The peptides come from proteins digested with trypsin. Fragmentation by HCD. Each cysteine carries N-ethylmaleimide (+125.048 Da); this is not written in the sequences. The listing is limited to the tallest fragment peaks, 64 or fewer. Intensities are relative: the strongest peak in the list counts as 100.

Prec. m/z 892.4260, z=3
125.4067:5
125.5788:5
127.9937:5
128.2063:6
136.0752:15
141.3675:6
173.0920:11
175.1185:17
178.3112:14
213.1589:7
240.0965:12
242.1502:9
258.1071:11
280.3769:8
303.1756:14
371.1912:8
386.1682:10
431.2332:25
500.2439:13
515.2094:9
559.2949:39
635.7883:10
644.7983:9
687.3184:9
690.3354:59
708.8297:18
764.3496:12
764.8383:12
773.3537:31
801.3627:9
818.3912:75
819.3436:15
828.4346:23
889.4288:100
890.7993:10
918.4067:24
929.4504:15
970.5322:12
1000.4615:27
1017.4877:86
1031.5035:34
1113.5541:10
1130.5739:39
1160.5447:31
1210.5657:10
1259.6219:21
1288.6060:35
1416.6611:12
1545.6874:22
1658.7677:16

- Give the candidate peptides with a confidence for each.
  ATYSQMHVLEQQELQAQMQQQR 99%

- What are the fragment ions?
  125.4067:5 [none]
125.5788:5 [none]
127.9937:5 [none]
128.2063:6 [none]
136.0752:15 [imm Y]
141.3675:6 [none]
173.0920:11 [b2]
175.1185:17 [y1]
178.3112:14 [none]
213.1589:7 [int(VL)]
240.0965:12 [int(EQ-H2O)]
242.1502:9 [int(LQ)]
258.1071:11 [int(EQ)]
280.3769:8 [none]
303.1756:14 [y2]
371.1912:8 [int(LEQ)]
386.1682:10 [int(EQQ)]
431.2332:25 [y3]
500.2439:13 [none]
515.2094:9 [int(EQQE)]
559.2949:39 [y4]
635.7883:10 [b11-H2O(2+)]
644.7983:9 [b11(2+)]
687.3184:9 [none]
690.3354:59 [y5]
708.8297:18 [b12(2+)]
764.3496:12 [b13-H2O(2+)]
764.8383:12 [b13-NH3(2+)]
773.3537:31 [b13(2+)]
801.3627:9 [y6-NH3]
818.3912:75 [y6]
819.3436:15 [b7]
828.4346:23 [none]
889.4288:100 [y7]
890.7993:10 [none]
918.4067:24 [b8]
929.4504:15 [b16(2+)]
970.5322:12 [none]
1000.4615:27 [y8-NH3]
1017.4877:86 [y8]
1031.5035:34 [b9]
1113.5541:10 [y9-NH3]
1130.5739:39 [y9]
1160.5447:31 [b10]
1210.5657:10 [none]
1259.6219:21 [y10]
1288.6060:35 [b11]
1416.6611:12 [b12]
1545.6874:22 [b13]
1658.7677:16 [b14]

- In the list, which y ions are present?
  y1, y2, y3, y4, y5, y6, y7, y8, y9 and y10.

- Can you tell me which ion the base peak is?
  m/z 889.4288 is identified as y7, representing the last 7 residues (AQMQQQR), charge 1+.

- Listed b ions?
  b2, b7, b8, b9, b10, b11, b12, b13, b14 and b16.